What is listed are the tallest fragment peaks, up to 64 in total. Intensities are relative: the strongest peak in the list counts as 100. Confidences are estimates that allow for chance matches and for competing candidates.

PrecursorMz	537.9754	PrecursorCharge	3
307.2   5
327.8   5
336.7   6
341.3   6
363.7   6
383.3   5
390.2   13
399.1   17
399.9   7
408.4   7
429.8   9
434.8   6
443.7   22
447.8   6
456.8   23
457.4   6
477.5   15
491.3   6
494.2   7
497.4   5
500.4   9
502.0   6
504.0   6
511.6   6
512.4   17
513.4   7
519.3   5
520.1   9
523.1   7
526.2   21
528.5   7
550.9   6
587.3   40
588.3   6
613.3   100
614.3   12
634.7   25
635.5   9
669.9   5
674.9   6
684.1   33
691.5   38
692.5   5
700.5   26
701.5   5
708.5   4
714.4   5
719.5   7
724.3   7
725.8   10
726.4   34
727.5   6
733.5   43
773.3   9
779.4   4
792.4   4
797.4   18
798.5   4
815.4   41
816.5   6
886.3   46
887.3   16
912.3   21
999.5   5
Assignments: y_3 at 383.3; y_4 at 512.4; y_5 at 613.3; y_5++ at 307.2; y_6 at 726.4; y_6++ at 363.7; y_7 at 797.4; y_8 at 912.3; y_8++ at 456.8; b_5 at 587.3; b_6 at 700.5; b_7 at 815.4; b_8 at 886.3; b_8++ at 443.7; b_9 at 999.5; b_9++ at 500.4; b_10++ at 550.9; b_12++ at 684.1; b_13++ at 733.5; y_4-H2O at 494.2; y_7-H2O at 779.4; y_7-H2O++ at 390.2; y_7++ or b_7-H2O++ at 399.1; b_5 isotope at 588.3; y_5 isotope at 614.3; b_6 isotope at 701.5; y_6 isotope at 727.5; y_7 isotope at 798.5; b_7 isotope at 816.5; b_8 isotope at 887.3
Suggested sequence: TRESLLDALTEHVK (99%)
Elemental formula: C69H118N20O24 | Theoretical neutral mass: 1610.8628 Da | Cleavages seen: 9 of 13 | Residues the ladder does not order: T1-L5

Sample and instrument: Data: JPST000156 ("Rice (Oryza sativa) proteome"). The sample was taken from Oryza sativa. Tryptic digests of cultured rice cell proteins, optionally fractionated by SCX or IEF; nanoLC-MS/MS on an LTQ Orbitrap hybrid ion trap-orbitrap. Conditions of this sample: material: undifferentiated cultured cells; extract: tryptic digest; fraction: SCX fraction 5. Cleavage enzyme: trypsin. Run on LTQ Orbitrap. MS2 resolution: low (0.5 m/z tolerance).